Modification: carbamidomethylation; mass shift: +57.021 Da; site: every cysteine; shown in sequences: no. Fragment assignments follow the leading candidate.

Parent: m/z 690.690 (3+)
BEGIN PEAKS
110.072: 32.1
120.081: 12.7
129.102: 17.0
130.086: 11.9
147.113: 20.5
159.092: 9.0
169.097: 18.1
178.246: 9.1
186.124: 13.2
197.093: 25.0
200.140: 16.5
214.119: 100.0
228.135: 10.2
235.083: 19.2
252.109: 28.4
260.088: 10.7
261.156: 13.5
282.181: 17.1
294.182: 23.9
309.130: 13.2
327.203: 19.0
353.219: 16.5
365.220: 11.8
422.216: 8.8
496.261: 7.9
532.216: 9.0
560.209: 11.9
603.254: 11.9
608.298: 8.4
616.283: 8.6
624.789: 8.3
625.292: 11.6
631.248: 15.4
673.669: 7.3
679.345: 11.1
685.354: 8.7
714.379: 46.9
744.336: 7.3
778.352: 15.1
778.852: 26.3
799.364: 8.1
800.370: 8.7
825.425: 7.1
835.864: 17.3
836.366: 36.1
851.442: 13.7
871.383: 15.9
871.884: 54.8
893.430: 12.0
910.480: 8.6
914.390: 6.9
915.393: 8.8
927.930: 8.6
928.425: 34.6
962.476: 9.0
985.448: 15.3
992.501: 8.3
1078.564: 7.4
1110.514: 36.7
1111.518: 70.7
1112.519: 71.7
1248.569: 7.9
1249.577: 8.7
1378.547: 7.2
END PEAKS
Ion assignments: 714.38 y7, 110.07 immonium H, 252.11 b2, 147.11 y1, 235.08 b2-NH3, 129.10 y1-H2O, 851.44 y8, 261.16 y3, 309.13 b3, 186.12 y2-H2O, 893.43 b8, 130.09 y1-NH3, 228.14 internal IGG, 962.48 b18++, 159.09 immonium W, 422.22 b4, 608.30 b5, 992.50 b9, 1078.56 y10
Interpretation: NHGLWVADVVQHPDQIGGK
Match probability: 99%
Modifications: none
Elemental formula: C92H140N28O27
Monoisotopic mass: 2069.0443 Da
Matched intensity: 26%
Backbone bonds with an ion: 10 of 18
Order taken from the database: N1-H2, V6-D8, V10-Q11, P13-I16
Another precursor seems to contribute: VNLADGSYHPVDSSEMAFK [z=3] - 214.12 b2, 294.18 y2, 327.20 b3, 365.22 y3, 496.26 y4, 799.36 y7, 914.39 y8, 1110.51 y10

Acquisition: Source organism: Moorella thermoacetica ATCC 39073. Sample details: strain: ATCC 39073. The peptides come from proteins digested with trypsin. Spectra were recorded on Orbitrap Fusion Lumos using HCD fragmentation.